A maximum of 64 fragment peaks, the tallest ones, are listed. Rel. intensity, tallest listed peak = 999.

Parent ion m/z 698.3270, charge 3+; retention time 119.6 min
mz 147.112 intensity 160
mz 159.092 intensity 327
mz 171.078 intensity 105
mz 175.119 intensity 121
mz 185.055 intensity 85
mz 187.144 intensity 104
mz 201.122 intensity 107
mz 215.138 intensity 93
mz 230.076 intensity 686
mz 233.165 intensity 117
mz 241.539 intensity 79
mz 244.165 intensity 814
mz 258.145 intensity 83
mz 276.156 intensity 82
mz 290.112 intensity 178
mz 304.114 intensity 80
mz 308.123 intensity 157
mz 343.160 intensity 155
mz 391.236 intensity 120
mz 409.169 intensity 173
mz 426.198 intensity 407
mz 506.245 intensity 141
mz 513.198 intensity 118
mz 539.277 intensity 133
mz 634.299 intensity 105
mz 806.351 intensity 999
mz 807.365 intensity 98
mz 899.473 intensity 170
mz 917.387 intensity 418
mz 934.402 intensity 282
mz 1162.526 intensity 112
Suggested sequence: DNLTLWTSDLQGDQTEEK - 99%
Modifications: none | Elemental formula: C88H137N23O36 | Mass error: -0.2 ppm | Backbone bonds with an ion: 9 of 17 | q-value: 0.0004 | Protein: 14-3-3 protein (PBANKA_0712600, A0A509AIM7) | Position in protein: 238-255 | Protein's organism: Plasmodium berghei | Precursor neutral mass: 2091.959 Da
Annotation:
147.112 y1
159.092 imm(W)
187.144 LT-CO internal
215.138 LT internal
230.076 b2
258.145 y2-H2O
276.156 y2
304.114 TSD internal
343.160 b3
426.198 b4-H2O
506.245 y4
539.277 b5-H2O
634.299 y5
806.351 y7
917.387 y8-NH3
934.402 y8
1162.526 y10

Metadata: Proteolysis was carried out with trypsin. Which instrument? Q Exactive Plus.